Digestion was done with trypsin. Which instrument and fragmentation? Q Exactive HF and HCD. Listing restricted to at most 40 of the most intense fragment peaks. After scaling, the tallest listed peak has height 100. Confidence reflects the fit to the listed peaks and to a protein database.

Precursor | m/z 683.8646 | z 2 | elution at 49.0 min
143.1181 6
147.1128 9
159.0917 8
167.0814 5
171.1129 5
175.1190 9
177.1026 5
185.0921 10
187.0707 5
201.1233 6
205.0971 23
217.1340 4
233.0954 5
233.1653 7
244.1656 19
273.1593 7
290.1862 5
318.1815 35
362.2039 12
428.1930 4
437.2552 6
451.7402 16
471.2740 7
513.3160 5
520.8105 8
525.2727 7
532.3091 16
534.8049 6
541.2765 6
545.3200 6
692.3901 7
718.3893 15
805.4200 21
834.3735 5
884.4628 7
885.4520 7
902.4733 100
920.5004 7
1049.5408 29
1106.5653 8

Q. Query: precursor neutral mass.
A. 1365.715 Da, from (m/z − 1.00728) × 2.

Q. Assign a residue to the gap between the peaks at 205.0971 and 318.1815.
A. The observed gap, 113.0844, agrees with the residue mass of leucine or isoleucine (L/I), 113.0841.

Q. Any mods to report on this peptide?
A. Negative.

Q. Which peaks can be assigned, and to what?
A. 147.1128 -> y1; 362.2039 -> y3; 532.3091 -> y5; 718.3893 -> y6; 805.4200 -> y7; 902.4733 -> y8; 451.7402 -> y8^2; 1049.5408 -> y9; 525.2727 -> y9^2; 205.0971 -> b2; 318.1815 -> b3; 884.4628 -> y8-H2O; 885.4520 -> y8-NH3; 177.1026 -> a2; 290.1862 -> a3; 143.1181 -> int(GI-CO); 167.0814 -> int(PS-H2O); 171.1129 -> int(GI); 185.0921 -> int(PS); 201.1233 -> int(LS); 428.1930 -> int(PSWG); 541.2765 -> int(PSWGL); 159.0917 -> Imm-W

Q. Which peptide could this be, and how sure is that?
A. FGIFPSWGLSQK
Probability correct: 0.99

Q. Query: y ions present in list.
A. y1, y3, y5, y6, y7, y8 and y9.

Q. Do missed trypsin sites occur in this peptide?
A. None were missed.